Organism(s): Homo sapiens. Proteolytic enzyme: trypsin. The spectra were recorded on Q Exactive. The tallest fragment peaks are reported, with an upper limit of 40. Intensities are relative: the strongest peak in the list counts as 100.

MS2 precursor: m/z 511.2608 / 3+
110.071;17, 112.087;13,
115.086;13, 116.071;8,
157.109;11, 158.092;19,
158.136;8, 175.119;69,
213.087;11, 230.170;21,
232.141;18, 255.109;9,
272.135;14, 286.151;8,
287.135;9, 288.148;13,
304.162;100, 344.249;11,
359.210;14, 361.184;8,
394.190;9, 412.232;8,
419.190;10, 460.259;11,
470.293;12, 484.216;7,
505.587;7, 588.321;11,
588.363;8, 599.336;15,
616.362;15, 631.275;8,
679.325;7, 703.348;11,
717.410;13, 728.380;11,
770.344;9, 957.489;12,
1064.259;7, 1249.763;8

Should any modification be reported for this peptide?
Yes. What should be reported: a TMT 6/10/11-plex tag on the N-terminus.

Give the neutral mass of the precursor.
Mass (neutral) 1530.761 Da, computed as (m/z − 1.00728) × 3.

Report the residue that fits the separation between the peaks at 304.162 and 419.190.
The difference is 115.028, which corresponds to aspartate (D), residue mass 115.027.

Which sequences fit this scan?
(tmt)-RTEEPDRDER (almost certain)

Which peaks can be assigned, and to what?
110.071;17 unassigned, 112.087;13 imm(R-NH3),
115.086;13 unassigned, 116.071;8 unassigned,
157.109;11 y1-H2O+, 158.092;19 y1-NH3+,
158.136;8 unassigned, 175.119;69 y1+,
213.087;11 internal PD, 230.170;21 tag ion,
232.141;18 unassigned, 255.109;9 unassigned,
272.135;14 internal DR, 286.151;8 y2-H2O+,
287.135;9 y2-NH3+, 288.148;13 y4++,
304.162;100 y2+, 344.249;11 unassigned,
359.210;14 unassigned, 361.184;8 unassigned,
394.190;9 y6++, 412.232;8 unassigned,
419.190;10 y3+, 460.259;11 unassigned,
470.293;12 b2-NH3+, 484.216;7 internal PDRD,
505.587;7 prec-NH3+++, 588.321;11 unassigned,
588.363;8 a3+, 599.336;15 b3-NH3+,
616.362;15 b3+, 631.275;8 unassigned,
679.325;7 b9++, 703.348;11 unassigned,
717.410;13 unassigned, 728.380;11 b4-NH3+,
770.344;9 y6-NH3+, 957.489;12 b6+,
1064.259;7 unassigned, 1249.763;8 unassigned

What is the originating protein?
Luc7-like protein 3 (LUC7L3, O95232), residues 237 to 246.